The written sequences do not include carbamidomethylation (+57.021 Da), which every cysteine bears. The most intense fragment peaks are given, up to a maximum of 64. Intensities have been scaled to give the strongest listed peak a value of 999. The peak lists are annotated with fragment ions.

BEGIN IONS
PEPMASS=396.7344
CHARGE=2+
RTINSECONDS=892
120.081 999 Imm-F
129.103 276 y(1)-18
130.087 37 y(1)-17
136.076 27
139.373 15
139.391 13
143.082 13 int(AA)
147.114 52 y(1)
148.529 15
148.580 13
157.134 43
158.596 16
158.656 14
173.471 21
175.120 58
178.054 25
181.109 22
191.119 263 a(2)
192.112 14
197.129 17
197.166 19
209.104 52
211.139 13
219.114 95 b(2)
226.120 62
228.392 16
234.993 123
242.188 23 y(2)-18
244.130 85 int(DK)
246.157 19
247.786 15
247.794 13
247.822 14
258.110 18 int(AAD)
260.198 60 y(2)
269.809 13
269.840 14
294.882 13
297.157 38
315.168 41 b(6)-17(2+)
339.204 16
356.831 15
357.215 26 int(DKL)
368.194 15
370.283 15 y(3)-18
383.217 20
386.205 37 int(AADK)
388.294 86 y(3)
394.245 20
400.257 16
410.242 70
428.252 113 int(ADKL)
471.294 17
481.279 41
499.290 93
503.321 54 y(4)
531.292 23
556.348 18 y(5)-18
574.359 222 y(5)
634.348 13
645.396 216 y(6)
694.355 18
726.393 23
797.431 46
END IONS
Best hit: FAADKLK
Confidence: 0.99
Modifications: none; Molecular formula: C37H61N9O10; Monoisotopic mass: 791.4541 Da; Backbone bonds with an ion: 6 of 6; From protein: Hydroxylamine oxidoreductase (hao, Q1PX48); Residues: 354-360; Taxon: Kuenenia stuttgartiensis; Neutral mass: 791.454 Da; Order not shown by the fragments: none

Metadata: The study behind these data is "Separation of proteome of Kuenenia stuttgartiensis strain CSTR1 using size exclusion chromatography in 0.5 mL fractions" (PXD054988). Taxonomy: Candidatus Kuenenia stuttgartensis. Conditions of this sample: run type: fraction series; strain: CSTR1; material: cell extract; extract: size exclusion fraction F18 (0.5 mL); fraction: F18. Digested with trypsin. Instrument: Orbitrap Fusion (fragmentation by HCD).